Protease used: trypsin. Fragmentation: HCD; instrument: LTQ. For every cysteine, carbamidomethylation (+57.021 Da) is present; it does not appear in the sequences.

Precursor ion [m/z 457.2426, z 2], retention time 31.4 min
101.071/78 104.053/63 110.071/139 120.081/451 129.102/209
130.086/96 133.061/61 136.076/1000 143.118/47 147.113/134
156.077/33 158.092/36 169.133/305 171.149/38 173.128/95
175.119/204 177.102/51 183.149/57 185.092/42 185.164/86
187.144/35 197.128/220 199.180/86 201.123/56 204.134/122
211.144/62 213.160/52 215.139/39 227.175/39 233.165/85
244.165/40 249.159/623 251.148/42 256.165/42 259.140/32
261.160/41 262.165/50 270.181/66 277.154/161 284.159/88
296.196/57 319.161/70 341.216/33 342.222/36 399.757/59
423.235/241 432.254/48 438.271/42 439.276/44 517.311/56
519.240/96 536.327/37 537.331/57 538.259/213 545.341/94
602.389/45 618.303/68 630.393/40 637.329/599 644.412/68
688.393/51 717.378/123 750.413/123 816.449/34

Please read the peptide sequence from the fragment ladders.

Converting the precursor at m/z 457.2426 (2+) to neutral mass gives 912.471 Da.

Stepping through the y ions from the C-terminus, beginning from water plus a proton (19.018):
y1 175.119: +156.101 = R
y3 423.235: +248.116 = possibly F + T
y4 538.259: +115.024 = D
y5 637.329: +99.070 = V
y6 750.413: +113.084 = L/I
What is left from the last y ion to MH+: 163.06 = Y

From these steps alone: YLVD[gap 248.116]R. L = Leu or Ile.

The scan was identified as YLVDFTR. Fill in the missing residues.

- FT: calculated 248.116, observed 248.116
Peptide mass: 912.471 Da (calculated).

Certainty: 0.98
Fragment annotation: 120.081 imm. F; 136.076 imm. Y; 158.092 y1-NH3; 175.119 y1; 185.164 int LV-CO; 213.160 int LV; 249.159 a2; 277.154 b2; 423.235 y3; 538.259 y4; 637.329 y5; 750.413 y6